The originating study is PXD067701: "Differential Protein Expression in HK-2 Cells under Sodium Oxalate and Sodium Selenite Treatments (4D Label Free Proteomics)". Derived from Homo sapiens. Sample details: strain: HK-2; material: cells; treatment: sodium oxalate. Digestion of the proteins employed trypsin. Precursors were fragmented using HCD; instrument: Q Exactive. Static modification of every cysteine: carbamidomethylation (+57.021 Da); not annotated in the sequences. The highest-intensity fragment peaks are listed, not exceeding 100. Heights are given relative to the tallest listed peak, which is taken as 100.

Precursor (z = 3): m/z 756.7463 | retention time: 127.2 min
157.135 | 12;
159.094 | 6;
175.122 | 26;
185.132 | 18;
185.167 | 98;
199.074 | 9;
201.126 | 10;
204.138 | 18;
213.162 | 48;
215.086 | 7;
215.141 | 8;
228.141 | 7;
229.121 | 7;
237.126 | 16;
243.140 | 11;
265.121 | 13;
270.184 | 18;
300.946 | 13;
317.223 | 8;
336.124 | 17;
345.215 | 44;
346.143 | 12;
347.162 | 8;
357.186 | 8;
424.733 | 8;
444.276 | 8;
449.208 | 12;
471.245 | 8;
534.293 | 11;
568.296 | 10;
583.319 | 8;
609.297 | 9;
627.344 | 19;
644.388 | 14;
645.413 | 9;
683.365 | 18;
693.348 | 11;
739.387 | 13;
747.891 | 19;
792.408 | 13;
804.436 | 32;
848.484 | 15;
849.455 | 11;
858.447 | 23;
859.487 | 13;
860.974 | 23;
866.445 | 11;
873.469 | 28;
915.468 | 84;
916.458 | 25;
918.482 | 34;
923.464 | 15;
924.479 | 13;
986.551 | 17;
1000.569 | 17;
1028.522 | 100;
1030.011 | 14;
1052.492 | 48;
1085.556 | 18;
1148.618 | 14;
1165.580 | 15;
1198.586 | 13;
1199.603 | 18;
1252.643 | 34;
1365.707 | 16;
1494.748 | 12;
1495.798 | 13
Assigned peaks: 175.122 (y1 +R), 858.447 (y7), 915.468 (y8 +G), 1052.492 (y9 +H), 1165.580 (y10 +L), 583.319 (y10^2), 1252.643 (y11 +S), 1365.707 (y12 +L), 683.365 (y12^2), 1494.748 (y13 +E), 747.891 (y13^2), 804.436 (y14^2 +L), 860.974 (y15^2 +L), 918.482 (y16^2 +D), 1028.522 (y18^2 +GY), 213.162 (b2 +VL), 270.184 (b3 +G), 739.387 (y13-NH3^2), 924.479 (b17-H2O^2), 185.167 (a2), 201.126 (internal-LS), 215.141 (internal-TL), 229.121 (internal-DL), 336.124 (internal-GYD), 449.208 (internal-LGYD)
Rank 1: VLGYDLLELSLHGPQETLDR (almost certain)
Calculated monoisotopic mass: 2267.1798 Da | Mass error: +16.4 ppm | Backbone bonds with an ion: 13 of 19 | Protein: Malonyl-CoA-acyl carrier protein transacylase, mitochondrial (MCAT, Q8IVS2) | Residues: 97-116 | Precursor neutral mass: 2267.217 Da